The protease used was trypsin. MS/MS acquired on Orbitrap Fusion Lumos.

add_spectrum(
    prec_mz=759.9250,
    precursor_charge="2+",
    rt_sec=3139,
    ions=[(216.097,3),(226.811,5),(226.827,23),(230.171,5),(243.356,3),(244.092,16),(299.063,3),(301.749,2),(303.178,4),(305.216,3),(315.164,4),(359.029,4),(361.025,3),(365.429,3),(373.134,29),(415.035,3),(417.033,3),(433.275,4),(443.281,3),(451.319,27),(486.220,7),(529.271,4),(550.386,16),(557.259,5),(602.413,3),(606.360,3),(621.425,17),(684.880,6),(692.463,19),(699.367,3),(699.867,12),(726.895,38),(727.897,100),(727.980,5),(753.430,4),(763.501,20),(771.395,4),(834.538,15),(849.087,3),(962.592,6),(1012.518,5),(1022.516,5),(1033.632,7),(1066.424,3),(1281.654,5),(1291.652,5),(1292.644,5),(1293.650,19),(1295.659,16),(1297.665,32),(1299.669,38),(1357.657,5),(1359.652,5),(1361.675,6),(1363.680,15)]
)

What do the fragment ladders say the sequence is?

The neutral mass calculated from the precursor m/z 759.9250 and charge 2+ is 1517.835 Da.

y ladder as read from the C-terminus, with water plus a proton (19.018) as the base:
y1 451.319: +432.301 = K(+304.21)
y2 550.386: +99.067 = V
y3 621.425: +71.039 = A
y4 692.463: +71.038 = A
y5 763.501: +71.038 = A
y6 834.538: +71.037 = A
y7 962.592: +128.054 = Q
y8 1033.632: +71.040 = A
From the final y ion to the full peptide (MH+): 485.21 = unidentified residues

The b ladder begins at 1.007 (a proton) and is read from the N-terminus:
b2 244.092: +243.085 = perhaps D + Q, or E + N, or G + W (order unknown)
b3 373.134: +129.042 = E
b4 486.220: +113.086 = L/I
b5 557.259: +71.039 = A

Putting the steps together: (243.085 Da)ELAQAAAAVK(tmtpro). This is not a full sequence. L = Leu or Ile.

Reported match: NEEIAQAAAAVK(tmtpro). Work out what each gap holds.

243.085: NE, 243.086 by calculation
The peptide's calculated mass is 1517.837 Da.

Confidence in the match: high, 99%
Matched peaks:
451.319,y1
550.386,y2
621.425,y3
692.463,y4
763.501,y5
834.538,y6
962.592,y7
1033.632,y8
244.092,b2
373.134,b3
486.220,b4
557.259,b5
216.097,a2
305.216,intact tag